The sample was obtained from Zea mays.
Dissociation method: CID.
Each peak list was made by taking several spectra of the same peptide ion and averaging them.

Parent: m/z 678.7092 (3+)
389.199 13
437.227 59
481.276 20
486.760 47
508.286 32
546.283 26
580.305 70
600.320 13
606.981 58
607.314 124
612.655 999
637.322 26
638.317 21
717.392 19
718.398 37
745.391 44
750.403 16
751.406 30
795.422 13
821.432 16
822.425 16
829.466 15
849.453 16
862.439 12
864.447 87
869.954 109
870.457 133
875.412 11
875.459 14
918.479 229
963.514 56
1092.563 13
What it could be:
1. VVPPGSGIVHQVNLEYLGR 99%
PTMs: none
Share of listed intensity explained: 75%
Backbone bonds with an ion: 8 of 18
Residues the ladder does not order: G5-Q11, Y16-R19
Fragment ions:
ion	m/z
y4	508.286
y16+++	580.305
y17+++	612.655
y5	637.322
y5 M+1	638.317
y6	750.403
y15++	821.432
y7	864.447
y16++	869.954
y16++ M+1	870.457
y17++	918.479
y8	963.514